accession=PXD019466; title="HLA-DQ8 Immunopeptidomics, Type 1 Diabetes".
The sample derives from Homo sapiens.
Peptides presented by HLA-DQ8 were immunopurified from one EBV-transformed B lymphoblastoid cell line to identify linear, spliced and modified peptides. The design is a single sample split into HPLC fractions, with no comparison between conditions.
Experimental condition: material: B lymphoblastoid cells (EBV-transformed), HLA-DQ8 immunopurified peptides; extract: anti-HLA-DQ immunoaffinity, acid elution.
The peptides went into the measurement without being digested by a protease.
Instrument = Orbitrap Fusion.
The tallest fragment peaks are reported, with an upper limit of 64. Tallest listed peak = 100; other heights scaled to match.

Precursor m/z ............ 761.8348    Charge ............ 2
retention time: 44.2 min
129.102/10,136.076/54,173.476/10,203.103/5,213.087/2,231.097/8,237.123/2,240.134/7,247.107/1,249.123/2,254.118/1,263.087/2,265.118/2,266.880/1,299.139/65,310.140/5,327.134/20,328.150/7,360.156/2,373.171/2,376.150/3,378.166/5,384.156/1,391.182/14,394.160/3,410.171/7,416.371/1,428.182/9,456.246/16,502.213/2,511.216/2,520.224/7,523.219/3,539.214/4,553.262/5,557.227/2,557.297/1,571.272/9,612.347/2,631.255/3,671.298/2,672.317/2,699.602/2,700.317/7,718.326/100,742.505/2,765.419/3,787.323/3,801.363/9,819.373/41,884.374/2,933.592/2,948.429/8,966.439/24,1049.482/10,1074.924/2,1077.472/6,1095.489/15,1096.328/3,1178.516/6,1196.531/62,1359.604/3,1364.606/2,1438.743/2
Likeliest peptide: YYTEFTPTEKDE
Probability: 99%
Modified residues: none | Chemical formula: C69H95N13O26 | Calculated monoisotopic mass: 1521.6511 Da | Error: +2.6 ppm | Intensity explained: 87% | Backbone bonds with an ion: 9 of 11 | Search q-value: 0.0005 | Organism: Homo sapiens | Measured neutral mass: 1521.655 Da
Peak labels:
136.076,imm(Y)
203.103,int. TE-CO
213.087,int. TE-H2O
231.097,int. TE
237.123,int. YT-CO
247.107,int. YT-H2O
249.123,int. FT
263.087,y2+
265.118,int. YT
299.139,a2+
310.140,int. PTE-H2O
327.134,b2+
328.150,int. PTE
360.156,int. TEF-H2O
373.171,y3-H2O+
376.150,int. YTE-H2O
378.166,int. TEF
391.182,y3+
394.160,int. YTE
410.171,b3-H2O+
428.182,b3+
456.246,int. PTEK
502.213,y4-H2O+
520.224,y4+
539.214,b4-H2O+
557.227,b4+
571.272,int. PTEKD
671.298,y11-H2O++
700.317,y6-H2O+
718.326,y6+
787.323,b6-H2O+
801.363,y7-H2O+
819.373,y7+
884.374,b7-H2O+
948.429,y8-H2O+
966.439,y8+
1077.472,y9-H2O+
1095.489,y9+
1178.516,y10-H2O+
1196.531,y10+
1359.604,y11+